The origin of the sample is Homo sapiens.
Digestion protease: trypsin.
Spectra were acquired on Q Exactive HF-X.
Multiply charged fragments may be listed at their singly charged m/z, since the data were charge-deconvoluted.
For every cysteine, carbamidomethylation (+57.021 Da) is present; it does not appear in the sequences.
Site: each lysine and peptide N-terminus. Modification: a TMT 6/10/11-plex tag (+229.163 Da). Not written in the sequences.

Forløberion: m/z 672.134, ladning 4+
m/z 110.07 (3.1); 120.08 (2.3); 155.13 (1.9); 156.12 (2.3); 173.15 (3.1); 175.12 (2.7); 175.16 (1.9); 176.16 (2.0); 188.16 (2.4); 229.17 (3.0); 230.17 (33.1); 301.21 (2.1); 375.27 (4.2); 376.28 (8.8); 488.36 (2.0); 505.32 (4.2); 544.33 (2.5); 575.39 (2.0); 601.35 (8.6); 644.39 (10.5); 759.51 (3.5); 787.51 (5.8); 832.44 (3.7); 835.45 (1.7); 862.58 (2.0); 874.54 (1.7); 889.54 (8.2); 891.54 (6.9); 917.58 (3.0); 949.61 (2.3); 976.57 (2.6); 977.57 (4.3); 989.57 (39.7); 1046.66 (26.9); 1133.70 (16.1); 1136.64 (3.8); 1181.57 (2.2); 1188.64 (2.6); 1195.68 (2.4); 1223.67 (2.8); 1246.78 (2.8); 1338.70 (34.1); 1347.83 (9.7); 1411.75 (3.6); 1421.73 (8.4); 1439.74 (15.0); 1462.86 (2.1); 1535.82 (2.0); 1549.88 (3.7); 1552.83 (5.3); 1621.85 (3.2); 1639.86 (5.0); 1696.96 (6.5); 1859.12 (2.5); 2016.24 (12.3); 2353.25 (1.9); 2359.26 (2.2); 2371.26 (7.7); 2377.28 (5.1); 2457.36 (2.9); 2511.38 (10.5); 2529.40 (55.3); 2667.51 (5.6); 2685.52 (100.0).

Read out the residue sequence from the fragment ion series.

Precursor at m/z 672.134 and 4+, hence neutral mass 2684.507 Da.

Stepping through the y ions from the C-terminus, beginning from water plus a proton (19.018):
y1 376.28: +357.26 = K(+229.16)
y2 505.32: +129.04 = E
y3 862.58: +357.26 = K(+229.16)
y4 949.61: +87.03 = S
y5 1046.66: +97.05 = P
y6 1133.70: +87.04 = S
y7 1246.78: +113.08 = L/I
y8 1347.83: +101.05 = T
y9 1462.86: +115.03 = D
y10 1549.88: +87.02 = S
y11 1696.96: +147.08 = F
MH+ exceeds the last y ion by 988.55, corresponding to a gap of unknown composition

Series: b; read from: N-terminus; start: a proton (1.007):
b1 301.21: +300.20 = A with the terminal +229.16
b3 787.51: +486.30 = maybe E + K(+229.16); order not shown
b4 874.54: +87.03 = S
b5 989.57: +115.03 = D
b6 1136.64: +147.07 = F
b7 1223.67: +87.03 = S
b8 1338.70: +115.03 = D
b9 1439.74: +101.04 = T
b10 1552.83: +113.09 = L/I
b11 1639.86: +87.03 = S

That gives A[gap 486.30]SDFSDTLSPSKEK; these steps do not settle the rest. L is written for L/I.

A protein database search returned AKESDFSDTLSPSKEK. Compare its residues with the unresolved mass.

Gap 486.30 -> K(tmt)E (486.300)
Calculated mass 2684.504 Da; observed 2684.507 Da.

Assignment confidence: 99%
Assignments: 120.08 -> imm F, 230.17 -> cleaved tag, 301.21 -> b1, 376.28 -> y1, 505.32 -> y2, 759.51 -> a3, 787.51 -> b3, 862.58 -> y3, 874.54 -> b4, 949.61 -> y4, 989.57 -> b5, 1046.66 -> y5, 1133.70 -> y6, 1136.64 -> b6, 1195.68 -> a7, 1223.67 -> b7, 1246.78 -> y7, 1338.70 -> b8, 1347.83 -> y8, 1411.75 -> a9, 1421.73 -> b9-H2O, 1439.74 -> b9, 1462.86 -> y9, 1549.88 -> y10, 1552.83 -> b10, 1621.85 -> b11-H2O, 1639.86 -> b11, 1696.96 -> y11, 2685.52 -> parent